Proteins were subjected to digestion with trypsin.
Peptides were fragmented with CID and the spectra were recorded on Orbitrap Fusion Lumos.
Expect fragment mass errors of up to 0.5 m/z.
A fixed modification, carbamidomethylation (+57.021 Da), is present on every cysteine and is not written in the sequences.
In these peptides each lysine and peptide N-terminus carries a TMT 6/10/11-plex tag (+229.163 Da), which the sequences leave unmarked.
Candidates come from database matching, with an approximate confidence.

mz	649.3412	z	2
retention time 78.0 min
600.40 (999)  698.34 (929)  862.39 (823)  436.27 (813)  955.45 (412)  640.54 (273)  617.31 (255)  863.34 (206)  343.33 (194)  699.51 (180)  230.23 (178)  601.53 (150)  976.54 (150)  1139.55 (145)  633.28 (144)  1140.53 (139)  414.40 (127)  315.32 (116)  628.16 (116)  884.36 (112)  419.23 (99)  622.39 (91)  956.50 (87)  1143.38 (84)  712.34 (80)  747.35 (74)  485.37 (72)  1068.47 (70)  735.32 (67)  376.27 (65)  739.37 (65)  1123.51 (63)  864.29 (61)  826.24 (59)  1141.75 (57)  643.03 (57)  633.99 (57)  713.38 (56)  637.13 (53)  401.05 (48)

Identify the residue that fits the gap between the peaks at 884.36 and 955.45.
A difference of 71.09 is observed; it matches alanine (A), residue mass 71.04.

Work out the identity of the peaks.
436.27 → y3 +NFR
698.34 → y5 +FD
884.36 → y7 +AD
955.45 → y8 +A
343.33 → b1 +I
414.40 → b2 +A
485.37 → b3 +A
600.40 → b4 +D
747.35 → b5 +F
862.39 → b6 +D
976.54 → b7 +N
1123.51 → b8 +F
419.23 → y3-NH3
315.32 → a1
640.54 → parent-H2O++
601.53 → b4 isotope
699.51 → y5 isotope
863.34 → b6 isotope
956.50 → y8 isotope

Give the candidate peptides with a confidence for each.
IAADFDNFR, probability 0.99